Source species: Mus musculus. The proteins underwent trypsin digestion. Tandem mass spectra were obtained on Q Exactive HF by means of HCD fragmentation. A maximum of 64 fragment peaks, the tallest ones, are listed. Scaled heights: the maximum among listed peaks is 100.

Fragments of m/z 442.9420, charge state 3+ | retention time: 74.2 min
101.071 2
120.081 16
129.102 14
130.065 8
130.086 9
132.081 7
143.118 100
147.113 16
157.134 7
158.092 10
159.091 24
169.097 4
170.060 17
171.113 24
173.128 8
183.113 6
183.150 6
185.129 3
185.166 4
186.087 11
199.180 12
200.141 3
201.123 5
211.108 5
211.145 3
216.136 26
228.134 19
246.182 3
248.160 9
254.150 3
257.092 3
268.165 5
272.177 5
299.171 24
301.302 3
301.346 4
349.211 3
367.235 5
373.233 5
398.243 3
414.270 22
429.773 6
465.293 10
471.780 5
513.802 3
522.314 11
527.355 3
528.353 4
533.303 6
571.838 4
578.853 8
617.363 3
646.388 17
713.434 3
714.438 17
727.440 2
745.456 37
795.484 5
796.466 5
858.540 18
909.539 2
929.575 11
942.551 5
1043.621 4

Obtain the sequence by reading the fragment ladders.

Precursor m/z = 442.9420, charge = 3+, neutral mass = 1325.804 Da.

The y ladder begins at 19.018 (water plus a proton) and is read from the C-terminus:
y1 147.113: +128.095 = K
y2 248.160: +101.047 = T
y4 533.303: +285.143 = a mass that would fit E + R, or V + W
y5 646.388: +113.085 = L/I
y6 745.456: +99.068 = V
y7 858.540: +113.084 = L/I
y8 929.575: +71.035 = A
y9 1043.621: +114.046 = N
Intact peptide (MH+) less the final y ion: 283.19 = residues not identified by this step

b ions read from the N-terminal end; the starting point is a proton (1.007):
b2 171.113: +170.106 = a mass that would fit A + V, or G + L/I
b4 398.243: +227.130 = a mass that would fit A + R, or L/I + N, or Q + V

Between the cleavages of b 171.113 and y 1043.621, by the precursor mass: 113.08 = L/I

That gives [170.106 Da]LNALVL[285.143 Da]TK; these steps do not settle the rest. Any L could be I.

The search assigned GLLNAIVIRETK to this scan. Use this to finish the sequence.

170.106 Da is GL, whose residues add up to 170.106.
285.143 Da is RE, whose residues add up to 285.144.
Total: 1325.803 Da calculated, 1325.804 Da from the precursor.

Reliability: 0.99
Matched peaks:
129.102  y1-H2O
130.086  y1-NH3
143.118  a2
147.113  y1
157.134  int. AI-CO
158.092  int. NA-CO
171.113  b2
185.129  int. AI
186.087  int. NA
200.141  int. LN-CO
228.134  int. LN
248.160  y2
299.171  int. LNA
373.233  y6++
398.243  b4
429.773  y7++
465.293  y8++
513.802  y9-NH3++
522.314  y9++
533.303  y4
578.853  y10++
646.388  y5
727.440  y6-H2O
745.456  y6
858.540  y7
929.575  y8
1043.621  y9